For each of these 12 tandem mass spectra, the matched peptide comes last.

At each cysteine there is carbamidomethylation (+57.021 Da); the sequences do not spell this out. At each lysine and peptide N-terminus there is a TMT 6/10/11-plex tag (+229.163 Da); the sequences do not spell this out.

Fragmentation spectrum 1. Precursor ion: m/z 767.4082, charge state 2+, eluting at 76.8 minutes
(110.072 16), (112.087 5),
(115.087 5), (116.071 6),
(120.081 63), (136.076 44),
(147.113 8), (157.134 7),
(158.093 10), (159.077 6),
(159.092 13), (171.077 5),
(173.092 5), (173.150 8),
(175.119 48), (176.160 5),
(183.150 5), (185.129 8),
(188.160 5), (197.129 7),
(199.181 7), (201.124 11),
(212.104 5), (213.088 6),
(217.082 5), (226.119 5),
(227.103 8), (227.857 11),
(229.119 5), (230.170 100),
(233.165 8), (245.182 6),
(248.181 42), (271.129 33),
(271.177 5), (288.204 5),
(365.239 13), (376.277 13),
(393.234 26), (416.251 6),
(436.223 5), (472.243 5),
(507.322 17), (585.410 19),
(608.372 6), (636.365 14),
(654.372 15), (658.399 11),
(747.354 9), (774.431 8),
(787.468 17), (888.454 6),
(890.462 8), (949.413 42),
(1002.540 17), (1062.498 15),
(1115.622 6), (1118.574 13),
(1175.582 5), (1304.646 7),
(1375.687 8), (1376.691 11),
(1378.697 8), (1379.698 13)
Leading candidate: WSEDSDILAIR
Confidence in the match: very strong
Modified residues: only the fixed ones
Molecular formula: C65[13C]4H109N16[15N]O22
Monoisotopic mass: 1532.8038 Da
Precursor error: -1.2 ppm
Neutral mass: 1532.802 Da
Ions assigned:
m/z 230.170: whole tag
m/z 175.119: y1
m/z 949.413: b6
m/z 585.410: y5
m/z 787.468: y7
m/z 1062.498: b7
m/z 1118.574: y10
m/z 159.092: imm W
m/z 158.093: y1-NH3
m/z 747.354: b4
m/z 416.251: b1
m/z 288.204: y2
m/z 271.177: y2-NH3
m/z 112.087: imm R-NH3
m/z 1175.582: b8

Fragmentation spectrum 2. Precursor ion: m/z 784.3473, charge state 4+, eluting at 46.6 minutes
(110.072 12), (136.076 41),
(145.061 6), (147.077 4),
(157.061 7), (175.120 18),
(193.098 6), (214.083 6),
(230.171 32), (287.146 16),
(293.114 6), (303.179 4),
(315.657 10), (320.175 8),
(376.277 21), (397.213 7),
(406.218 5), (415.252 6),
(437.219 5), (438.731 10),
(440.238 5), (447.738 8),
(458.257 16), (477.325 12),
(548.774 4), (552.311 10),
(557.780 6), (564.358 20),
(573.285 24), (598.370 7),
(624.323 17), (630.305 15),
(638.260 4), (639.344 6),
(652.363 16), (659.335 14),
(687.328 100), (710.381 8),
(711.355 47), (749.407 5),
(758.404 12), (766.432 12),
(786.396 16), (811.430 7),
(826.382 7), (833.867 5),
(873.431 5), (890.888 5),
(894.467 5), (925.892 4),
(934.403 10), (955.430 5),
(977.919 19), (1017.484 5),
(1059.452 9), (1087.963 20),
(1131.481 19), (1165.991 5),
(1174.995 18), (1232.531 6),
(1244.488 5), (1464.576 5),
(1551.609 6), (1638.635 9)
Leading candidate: GGNDGGVSSGYSSNYRDNYEDSPSHQR
Confidence in the match: very strong
Modified residues: only the fixed ones
Molecular formula: C125[13C]4H189N40[15N]O51
Monoisotopic mass: 3133.3561 Da
Precursor error: +1.3 ppm
Neutral mass: 3133.360 Da
Ions assigned:
m/z 687.328: b6
m/z 711.355: y6
m/z 136.076: imm Y
m/z 230.171: whole tag
m/z 573.285: b4
m/z 1087.963: y18²⁺
m/z 977.919: y16²⁺
m/z 1131.481: y19²⁺
m/z 1174.995: y20²⁺
m/z 175.120: y1
m/z 624.323: y5
m/z 458.257: b3
m/z 786.396: b7
m/z 630.305: b5
m/z 659.335: a6
m/z 758.404: a7
m/z 110.072: imm H
m/z 934.403: y15²⁺
m/z 1059.452: y17²⁺
m/z 320.175: internal YR
m/z 826.382: y7
m/z 1232.531: y10
m/z 145.061: internal SG
m/z 293.114: internal YE
m/z 1017.484: b10
m/z 955.430: y8
m/z 873.431: b8
m/z 890.888: y14²⁺
m/z 1165.991: y20-H2O²⁺
m/z 440.238: y3
m/z 833.867: y13²⁺
m/z 303.179: y2
m/z 925.892: y15-NH3²⁺

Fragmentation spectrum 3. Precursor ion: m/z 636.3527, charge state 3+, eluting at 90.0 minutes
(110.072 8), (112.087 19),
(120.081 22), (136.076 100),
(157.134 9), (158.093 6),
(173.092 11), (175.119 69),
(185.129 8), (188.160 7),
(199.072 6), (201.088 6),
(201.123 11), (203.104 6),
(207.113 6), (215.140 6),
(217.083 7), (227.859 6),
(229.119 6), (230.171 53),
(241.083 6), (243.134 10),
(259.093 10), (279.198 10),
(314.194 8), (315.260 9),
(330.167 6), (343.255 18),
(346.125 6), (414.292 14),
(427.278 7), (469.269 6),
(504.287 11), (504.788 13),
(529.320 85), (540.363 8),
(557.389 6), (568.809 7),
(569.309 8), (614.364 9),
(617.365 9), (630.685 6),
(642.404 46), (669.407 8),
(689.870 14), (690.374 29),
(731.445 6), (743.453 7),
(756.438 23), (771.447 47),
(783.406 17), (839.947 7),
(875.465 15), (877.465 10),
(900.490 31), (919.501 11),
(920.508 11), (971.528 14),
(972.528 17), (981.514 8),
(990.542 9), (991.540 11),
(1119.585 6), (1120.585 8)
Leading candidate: LADLEEAYSELLRR
Confidence in the match: very strong
Modified residues: only the fixed ones
Molecular formula: C81[13C]4H140N21[15N]O27
Monoisotopic mass: 1906.0363 Da
Precursor error: -0.0 ppm
Source protein: Karst, isoform E (kst, A8JNJ6)
Species: Drosophila melanogaster
Neutral mass: 1906.036 Da
Ions assigned:
m/z 136.076: imm Y
m/z 529.320: b3
m/z 175.119: y1
m/z 230.171: whole tag
m/z 771.447: b5
m/z 642.404: b4
m/z 900.490: b6
m/z 756.438: y6-NH3
m/z 112.087: imm R-NH3
m/z 343.255: b1
m/z 972.528: b7 M+1
m/z 971.528: b7
m/z 414.292: b2
m/z 689.870: y11²⁺
m/z 504.788: y8²⁺ M+1
m/z 504.287: y8²⁺
m/z 920.508: y7-NH3 M+1
m/z 919.501: y7-NH3
m/z 201.123: internal DL-CO
m/z 173.092: internal EA-CO
m/z 991.540: y8-NH3 M+1
m/z 279.198: y4²⁺
m/z 259.093: internal EE
m/z 243.134: internal LE
m/z 315.260: a1
m/z 990.542: y8-NH3
m/z 314.194: y2-NH3
m/z 1120.585: y9-NH3 M+1
m/z 669.407: y5-NH3
m/z 540.363: y4-NH3
m/z 569.309: y9²⁺ M+1
m/z 217.083: internal SE
m/z 568.809: y9²⁺
m/z 743.453: a5
m/z 427.278: y3-NH3
m/z 1119.585: y9-NH3
m/z 241.083: internal EE-H2O
m/z 201.088: internal EA
m/z 158.093: y1-NH3
m/z 229.119: internal DL
m/z 215.140: internal LE-CO
m/z 557.389: y4
m/z 330.167: internal SEL
m/z 199.072: internal SE-H2O

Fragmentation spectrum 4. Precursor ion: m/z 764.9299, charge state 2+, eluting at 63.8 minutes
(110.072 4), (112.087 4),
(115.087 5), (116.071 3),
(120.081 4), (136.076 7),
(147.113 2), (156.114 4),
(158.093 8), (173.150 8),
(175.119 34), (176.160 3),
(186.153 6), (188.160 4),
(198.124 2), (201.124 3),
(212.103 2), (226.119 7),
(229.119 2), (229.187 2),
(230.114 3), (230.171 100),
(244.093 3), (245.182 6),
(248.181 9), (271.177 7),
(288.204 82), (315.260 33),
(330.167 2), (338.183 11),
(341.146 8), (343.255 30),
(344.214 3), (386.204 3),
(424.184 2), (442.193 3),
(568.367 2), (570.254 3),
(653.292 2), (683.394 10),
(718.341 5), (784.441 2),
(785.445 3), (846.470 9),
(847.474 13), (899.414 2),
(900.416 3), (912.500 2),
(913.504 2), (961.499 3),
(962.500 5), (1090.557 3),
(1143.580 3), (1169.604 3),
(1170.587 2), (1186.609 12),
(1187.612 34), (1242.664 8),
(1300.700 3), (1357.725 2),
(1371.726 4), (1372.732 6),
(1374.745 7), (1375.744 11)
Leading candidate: LPQDTQTLDLR
Confidence in the match: very strong
Modified residues: only the fixed ones
Molecular formula: C63[13C]4H114N17[15N]O22
Monoisotopic mass: 1527.8460 Da
Precursor error: -0.5 ppm
Neutral mass: 1527.845 Da
Ions assigned:
m/z 230.171: whole tag
m/z 288.204: y2
m/z 175.119: y1
m/z 315.260: a1
m/z 343.255: b1
m/z 1186.609: y10
m/z 683.394: b4
m/z 846.470: y7
m/z 158.093: y1-NH3
m/z 341.146: internal PQD
m/z 226.119: internal PQ
m/z 271.177: y2-NH3
m/z 112.087: imm R-NH3
m/z 442.193: internal PQDT
m/z 201.124: internal LD-CO
m/z 230.114: internal TQ
m/z 244.093: internal QD
m/z 961.499: y8
m/z 386.204: y3-NH3
m/z 570.254: internal PQDTQ
m/z 568.367: b3
m/z 913.504: b6 M+1
m/z 912.500: b6
m/z 198.124: internal PQ-CO
m/z 330.167: internal TLD
m/z 229.119: internal LD
m/z 784.441: b5
m/z 212.103: internal TQ-H2O

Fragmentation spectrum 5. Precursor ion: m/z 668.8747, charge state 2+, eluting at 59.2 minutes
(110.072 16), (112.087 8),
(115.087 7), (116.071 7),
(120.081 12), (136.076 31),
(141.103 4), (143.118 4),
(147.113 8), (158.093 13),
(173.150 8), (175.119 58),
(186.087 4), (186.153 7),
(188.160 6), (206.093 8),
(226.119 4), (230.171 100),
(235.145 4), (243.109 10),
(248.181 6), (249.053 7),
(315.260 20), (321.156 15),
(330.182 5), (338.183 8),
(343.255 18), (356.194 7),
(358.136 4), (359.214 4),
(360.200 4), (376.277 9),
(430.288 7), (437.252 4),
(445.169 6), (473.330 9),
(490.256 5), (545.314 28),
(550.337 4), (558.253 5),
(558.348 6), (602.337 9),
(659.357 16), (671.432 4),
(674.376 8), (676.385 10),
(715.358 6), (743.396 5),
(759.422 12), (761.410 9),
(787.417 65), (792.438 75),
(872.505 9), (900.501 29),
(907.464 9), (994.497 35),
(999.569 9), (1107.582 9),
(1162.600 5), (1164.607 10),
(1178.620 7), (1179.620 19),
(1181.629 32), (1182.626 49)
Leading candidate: ISDGGQLVYR
Confidence in the match: very strong
Modified residues: only the fixed ones
Molecular formula: C56[13C]4H98N15[15N]O18
Monoisotopic mass: 1335.7350 Da
Precursor error: -0.1 ppm
Source protein: RE28931p (Boh2, Q8MZ05)
Species: Drosophila melanogaster
Neutral mass: 1335.735 Da
Ions assigned:
m/z 230.171: whole tag
m/z 792.438: y7
m/z 787.417: b6
m/z 175.119: y1
m/z 994.497: y9
m/z 136.076: imm Y
m/z 900.501: b7
m/z 545.314: b3
m/z 315.260: a1
m/z 343.255: b1
m/z 659.357: b5
m/z 321.156: y2-NH3
m/z 158.093: y1-NH3
m/z 759.422: a6
m/z 243.109: internal GGQ
m/z 999.569: b8
m/z 602.337: b4
m/z 907.464: y8
m/z 872.505: a7
m/z 338.183: y2
m/z 112.087: imm R-NH3
m/z 430.288: b2
m/z 356.194: internal GGQL
m/z 186.087: internal GQ
m/z 437.252: y3
m/z 550.337: y4
m/z 358.136: internal DGGQ

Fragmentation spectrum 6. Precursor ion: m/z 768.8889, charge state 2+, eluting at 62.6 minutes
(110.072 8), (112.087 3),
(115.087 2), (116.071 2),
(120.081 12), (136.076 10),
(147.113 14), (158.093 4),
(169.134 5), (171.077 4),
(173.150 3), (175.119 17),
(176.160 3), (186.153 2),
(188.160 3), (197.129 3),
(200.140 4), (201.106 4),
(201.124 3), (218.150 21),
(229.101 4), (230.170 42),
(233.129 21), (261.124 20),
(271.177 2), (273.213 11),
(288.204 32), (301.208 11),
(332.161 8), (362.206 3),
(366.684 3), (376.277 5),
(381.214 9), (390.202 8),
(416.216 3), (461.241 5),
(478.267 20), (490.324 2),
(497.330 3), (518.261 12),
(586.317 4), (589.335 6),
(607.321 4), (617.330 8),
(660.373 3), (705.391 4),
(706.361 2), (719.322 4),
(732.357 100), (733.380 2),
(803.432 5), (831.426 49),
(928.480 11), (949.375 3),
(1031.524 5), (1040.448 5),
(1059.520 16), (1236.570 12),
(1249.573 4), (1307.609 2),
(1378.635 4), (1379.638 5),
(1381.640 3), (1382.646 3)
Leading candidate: APVGSCEGFDLR
Confidence in the match: strong
Modified residues: only the fixed ones
Molecular formula: C63[13C]4H106N17[15N]O21S
Monoisotopic mass: 1535.7605 Da
Precursor error: +1.8 ppm
Source protein: Protein arginine N-methyltransferase 7 (Art7, Q9W1V1)
Species: Drosophila melanogaster
Neutral mass: 1535.763 Da
Ions assigned:
m/z 230.170: whole tag
m/z 288.204: y2
m/z 175.119: y1
m/z 120.081: imm F
m/z 1236.570: y11
m/z 273.213: a1
m/z 301.208: b1
m/z 1040.448: y9
m/z 1249.573: b10
m/z 158.093: y1-NH3
m/z 607.321: y5
m/z 112.087: imm R-NH3
m/z 497.330: b3
m/z 271.177: y2-NH3

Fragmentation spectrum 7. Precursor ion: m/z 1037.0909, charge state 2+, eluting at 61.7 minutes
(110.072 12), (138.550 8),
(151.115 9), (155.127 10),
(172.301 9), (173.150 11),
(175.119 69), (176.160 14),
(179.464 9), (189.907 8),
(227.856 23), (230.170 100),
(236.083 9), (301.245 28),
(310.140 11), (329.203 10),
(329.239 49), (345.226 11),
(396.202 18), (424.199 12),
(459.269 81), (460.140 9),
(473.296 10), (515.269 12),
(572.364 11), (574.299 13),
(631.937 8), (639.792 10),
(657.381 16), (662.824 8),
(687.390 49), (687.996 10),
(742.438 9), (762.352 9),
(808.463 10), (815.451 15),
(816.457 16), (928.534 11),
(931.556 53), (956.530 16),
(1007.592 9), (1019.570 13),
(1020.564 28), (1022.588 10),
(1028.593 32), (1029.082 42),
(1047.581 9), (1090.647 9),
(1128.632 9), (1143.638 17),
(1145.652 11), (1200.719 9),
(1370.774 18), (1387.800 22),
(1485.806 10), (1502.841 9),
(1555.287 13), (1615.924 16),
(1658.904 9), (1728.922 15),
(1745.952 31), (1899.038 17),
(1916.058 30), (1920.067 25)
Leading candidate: VSGVDQIVDKDNGIR
Confidence in the match: very strong
Modified residues: only the fixed ones
Molecular formula: C83[13C]8H155N23[15N]2O29
Monoisotopic mass: 2072.1632 Da
Precursor error: +2.0 ppm
Source protein: acetyl-CoA C-acyltransferase (Mtpbeta, O77466)
Species: Drosophila melanogaster
Neutral mass: 2072.167 Da
Ions assigned:
m/z 230.170: whole tag
m/z 459.269: y4
m/z 175.119: y1
m/z 931.556: y6
m/z 329.239: b1
m/z 687.390: b5
m/z 301.245: a1
m/z 815.451: b6
m/z 574.299: y5
m/z 1145.652: y8
m/z 928.534: b7
m/z 345.226: y3
m/z 572.364: b4
m/z 473.296: b3
m/z 1128.632: y8-NH3

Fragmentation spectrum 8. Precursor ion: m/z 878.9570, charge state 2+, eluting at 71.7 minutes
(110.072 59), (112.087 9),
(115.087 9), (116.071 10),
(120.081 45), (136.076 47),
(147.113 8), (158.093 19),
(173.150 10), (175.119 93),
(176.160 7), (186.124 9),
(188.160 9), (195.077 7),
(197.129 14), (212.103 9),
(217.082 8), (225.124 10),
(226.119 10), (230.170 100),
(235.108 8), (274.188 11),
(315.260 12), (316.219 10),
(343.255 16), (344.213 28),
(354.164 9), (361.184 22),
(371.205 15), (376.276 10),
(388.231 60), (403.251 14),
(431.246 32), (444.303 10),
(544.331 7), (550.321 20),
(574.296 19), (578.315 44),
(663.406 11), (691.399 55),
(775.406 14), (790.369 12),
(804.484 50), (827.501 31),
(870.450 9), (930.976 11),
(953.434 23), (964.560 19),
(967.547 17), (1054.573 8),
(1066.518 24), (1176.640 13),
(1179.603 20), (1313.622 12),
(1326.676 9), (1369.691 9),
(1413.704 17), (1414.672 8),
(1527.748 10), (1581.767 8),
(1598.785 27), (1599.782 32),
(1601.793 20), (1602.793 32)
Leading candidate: NSFLLYSEADNVR
Confidence in the match: very strong
Modified residues: only the fixed ones
Molecular formula: C75[13C]4H122N19[15N]O25
Monoisotopic mass: 1755.8995 Da
Precursor error: -0.0 ppm
Source protein: Transcription termination factor 5, mitochondrial (mTerf5, Q9VEB4)
Species: Drosophila melanogaster
Neutral mass: 1755.899 Da
Ions assigned:
m/z 230.170: whole tag
m/z 175.119: y1
m/z 388.231: y3
m/z 691.399: b4
m/z 804.484: b5
m/z 136.076: imm Y
m/z 120.081: imm F
m/z 578.315: b3
m/z 431.246: b2
m/z 344.213: b1
m/z 1066.518: y9
m/z 953.434: y8
m/z 550.321: a3
m/z 1179.603: y10
m/z 158.093: y1-NH3
m/z 574.296: y5
m/z 1413.704: y12
m/z 967.547: b6
m/z 371.205: y3-NH3
m/z 403.251: a2
m/z 790.369: y7
m/z 663.406: a4
m/z 274.188: y2
m/z 316.219: a1
m/z 1326.676: y11
m/z 870.450: parent-NH3²⁺
m/z 1369.691: b10
m/z 112.087: imm R-NH3
m/z 235.108: internal SF
m/z 217.082: internal SE
m/z 1054.573: b7

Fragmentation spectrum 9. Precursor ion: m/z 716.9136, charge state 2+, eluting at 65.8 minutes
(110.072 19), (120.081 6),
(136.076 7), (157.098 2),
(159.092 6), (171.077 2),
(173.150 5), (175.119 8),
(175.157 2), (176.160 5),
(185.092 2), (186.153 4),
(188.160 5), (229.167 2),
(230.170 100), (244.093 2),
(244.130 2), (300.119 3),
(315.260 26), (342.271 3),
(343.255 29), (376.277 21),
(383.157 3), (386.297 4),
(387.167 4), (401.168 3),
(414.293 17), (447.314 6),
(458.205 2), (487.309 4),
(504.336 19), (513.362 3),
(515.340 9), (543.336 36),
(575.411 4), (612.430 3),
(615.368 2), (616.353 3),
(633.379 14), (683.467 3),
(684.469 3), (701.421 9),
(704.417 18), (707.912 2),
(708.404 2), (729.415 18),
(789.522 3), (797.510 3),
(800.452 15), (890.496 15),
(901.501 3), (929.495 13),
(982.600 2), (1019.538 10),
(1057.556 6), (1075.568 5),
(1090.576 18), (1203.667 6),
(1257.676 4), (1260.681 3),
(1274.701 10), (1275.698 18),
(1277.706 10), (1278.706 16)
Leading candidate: IAEWAEQK
Confidence in the match: very strong
Modified residues: only the fixed ones
Molecular formula: C60[13C]8H107N13[15N]2O18
Monoisotopic mass: 1431.8128 Da
Precursor error: -0.1 ppm
Source protein: Eukaryotic translation initiation factor 3 subunit B (eIF3b, Q0E940)
Species: Drosophila melanogaster
Neutral mass: 1431.813 Da
Ions assigned:
m/z 230.170: whole tag
m/z 543.336: b3
m/z 343.255: b1
m/z 315.260: a1
m/z 376.277: y1
m/z 504.336: y2
m/z 1090.576: y7
m/z 704.417: y4
m/z 729.415: b4
m/z 414.293: b2
m/z 890.496: y5
m/z 800.452: b5
m/z 633.379: y3
m/z 929.495: b6
m/z 1019.538: y6
m/z 515.340: a3
m/z 701.421: a4
m/z 159.092: imm W
m/z 1057.556: b7
m/z 487.309: y2-NH3
m/z 386.297: a2
m/z 387.167: internal AEW
m/z 616.353: y3-NH3
m/z 901.501: a6
m/z 615.368: y3-H2O
m/z 707.912: parent-H2O²⁺
m/z 708.404: parent-NH3²⁺
m/z 458.205: internal AEWA

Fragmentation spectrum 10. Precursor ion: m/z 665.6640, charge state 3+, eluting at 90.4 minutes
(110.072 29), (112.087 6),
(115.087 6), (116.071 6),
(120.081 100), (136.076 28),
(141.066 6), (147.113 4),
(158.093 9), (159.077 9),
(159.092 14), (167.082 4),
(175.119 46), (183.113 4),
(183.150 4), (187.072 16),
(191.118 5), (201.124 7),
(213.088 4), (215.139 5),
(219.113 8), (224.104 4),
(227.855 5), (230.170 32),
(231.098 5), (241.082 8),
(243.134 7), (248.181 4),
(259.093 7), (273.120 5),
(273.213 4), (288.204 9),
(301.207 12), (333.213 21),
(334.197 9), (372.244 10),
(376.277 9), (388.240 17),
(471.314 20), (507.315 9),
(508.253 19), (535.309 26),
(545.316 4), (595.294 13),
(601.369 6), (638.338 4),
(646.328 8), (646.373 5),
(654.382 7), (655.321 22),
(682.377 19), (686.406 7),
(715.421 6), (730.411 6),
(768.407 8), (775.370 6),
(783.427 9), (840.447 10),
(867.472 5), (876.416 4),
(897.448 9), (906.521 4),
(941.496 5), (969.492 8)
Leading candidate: ASFFTGEEELFAFDR
Confidence in the match: very strong
Modified residues: only the fixed ones
Molecular formula: C90[13C]4H132N19[15N]O28
Monoisotopic mass: 1993.9624 Da
Precursor error: +3.9 ppm
Source protein: LD23856p (FBgn 33734, Q7K4T8)
Species: Drosophila melanogaster
Neutral mass: 1993.970 Da
Ions assigned:
m/z 120.081: imm F
m/z 175.119: y1
m/z 230.170: whole tag
m/z 535.309: b3
m/z 655.321: y5
m/z 508.253: y4
m/z 682.377: b4
m/z 388.240: b2
m/z 187.072: internal GE
m/z 301.207: b1
m/z 840.447: b6
m/z 159.077: internal TG
m/z 507.315: a3
m/z 158.093: y1-NH3
m/z 783.427: b5
m/z 897.448: y7
m/z 241.082: internal EE-H2O
m/z 219.113: y3²⁺
m/z 768.407: y6
m/z 969.492: b7
m/z 243.134: internal EL
m/z 259.093: internal EE
m/z 654.382: a4
m/z 112.087: imm R-NH3
m/z 141.066: internal TG-H2O
m/z 941.496: a7
m/z 215.139: internal EL-CO
m/z 273.120: y2-NH3
m/z 231.098: internal EE-CO
m/z 273.213: a1

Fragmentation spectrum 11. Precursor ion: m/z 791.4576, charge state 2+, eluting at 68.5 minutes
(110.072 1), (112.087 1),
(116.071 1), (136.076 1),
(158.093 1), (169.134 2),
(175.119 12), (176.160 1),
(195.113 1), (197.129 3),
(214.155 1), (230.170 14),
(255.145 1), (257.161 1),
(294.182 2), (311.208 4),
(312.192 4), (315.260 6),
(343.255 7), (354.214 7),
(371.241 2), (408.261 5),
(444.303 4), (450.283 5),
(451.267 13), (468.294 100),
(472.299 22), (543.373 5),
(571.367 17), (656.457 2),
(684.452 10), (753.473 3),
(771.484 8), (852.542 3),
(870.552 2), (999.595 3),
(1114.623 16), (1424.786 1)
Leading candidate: IEVISVEDPPVR
Confidence in the match: very strong
Modified residues: only the fixed ones
Molecular formula: C68[13C]4H121N16[15N]O22
Monoisotopic mass: 1580.8977 Da
Precursor error: +1.9 ppm
Source protein: Electron transfer flavoprotein subunit beta (Etfb, Q8MR58)
Species: Drosophila melanogaster
Neutral mass: 1580.901 Da
Ions assigned:
m/z 468.294: y4
m/z 472.299: b2
m/z 571.367: b3
m/z 1114.623: b8
m/z 230.170: whole tag
m/z 451.267: y4-NH3
m/z 175.119: y1
m/z 684.452: b4
m/z 771.484: b5
m/z 343.255: b1
m/z 354.214: y3-NH3
m/z 315.260: a1
m/z 450.283: y4-H2O
m/z 543.373: a3
m/z 444.303: a2
m/z 753.473: b5-H2O
m/z 999.595: b7
m/z 197.129: internal PV
m/z 852.542: b6-H2O
m/z 371.241: y3
m/z 294.182: internal PPV
m/z 169.134: internal PV-CO
m/z 870.552: b6
m/z 656.457: a4
m/z 158.093: y1-NH3
m/z 195.113: internal PP
m/z 112.087: imm R-NH3
m/z 257.161: y2-NH3

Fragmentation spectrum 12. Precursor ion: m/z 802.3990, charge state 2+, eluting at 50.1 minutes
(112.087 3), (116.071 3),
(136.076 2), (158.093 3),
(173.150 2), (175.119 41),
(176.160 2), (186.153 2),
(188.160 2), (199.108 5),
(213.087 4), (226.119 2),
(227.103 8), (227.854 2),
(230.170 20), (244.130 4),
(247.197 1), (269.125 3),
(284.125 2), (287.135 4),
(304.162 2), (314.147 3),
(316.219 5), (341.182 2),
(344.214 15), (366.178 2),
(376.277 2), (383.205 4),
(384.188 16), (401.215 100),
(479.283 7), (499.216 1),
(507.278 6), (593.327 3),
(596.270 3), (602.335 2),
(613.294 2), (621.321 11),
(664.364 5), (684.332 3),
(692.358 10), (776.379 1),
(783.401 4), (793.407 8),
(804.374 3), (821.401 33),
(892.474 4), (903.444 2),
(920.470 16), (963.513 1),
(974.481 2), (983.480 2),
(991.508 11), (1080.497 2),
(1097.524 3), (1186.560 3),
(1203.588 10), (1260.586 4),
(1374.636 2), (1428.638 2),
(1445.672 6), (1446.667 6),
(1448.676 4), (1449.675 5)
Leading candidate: NYNAEVAPDPER
Confidence in the match: very strong
Modified residues: only the fixed ones
Molecular formula: C66[13C]4H107N18[15N]O24
Monoisotopic mass: 1602.7841 Da
Precursor error: -0.4 ppm
Source protein: Signal recognition particle subunit SRP72 (Srp72, Q5BHY9)
Species: Drosophila melanogaster
Neutral mass: 1602.783 Da
Ions assigned:
m/z 401.215: y3
m/z 175.119: y1
m/z 821.401: b5
m/z 230.170: whole tag
m/z 384.188: y3-NH3
m/z 920.470: b6
m/z 344.214: b1
m/z 621.321: b3
m/z 991.508: b7
m/z 1203.588: b9
m/z 692.358: b4
m/z 793.407: a5
m/z 227.103: internal PE
m/z 479.283: a2
m/z 507.278: b2
m/z 316.219: a1
m/z 664.364: a4
m/z 199.108: internal PE-CO
m/z 383.205: y3-H2O
m/z 783.401: y7
m/z 892.474: a6
m/z 1260.586: y11
m/z 213.087: internal PD
m/z 287.135: y2-NH3
m/z 596.270: y5-NH3
m/z 158.093: y1-NH3
m/z 1097.524: y10
m/z 804.374: b5-NH3
m/z 112.087: imm R-NH3
m/z 593.327: a3
m/z 1186.560: b9-NH3
m/z 684.332: y6
m/z 136.076: imm Y
m/z 613.294: y5
m/z 974.481: b7-NH3
m/z 983.480: y9
m/z 284.125: internal APD
m/z 903.444: b6-NH3
m/z 1080.497: y10-NH3
m/z 304.162: y2
m/z 499.216: y4-NH3
m/z 963.513: a7

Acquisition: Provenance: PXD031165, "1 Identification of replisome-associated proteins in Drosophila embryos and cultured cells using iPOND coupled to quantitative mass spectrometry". The material is from Drosophila melanogaster. iPOND (isolation of proteins on nascent DNA) coupled to TMT quantitative proteomics was used to identify replication fork-associated proteins in post-MZT Drosophila embryos and cultured S2 cells. EdU pulse-labelled samples were compared with thymidine chase controls across biological replicates multiplexed in one TMT experiment per system. The sample: extract: iPOND streptavidin pull-down of EdU-labelled nascent chromatin; multiplexed conditions: EdU pulse and thymidine chase replicates. The protease used was trypsin. Fragmentation was done with HCD.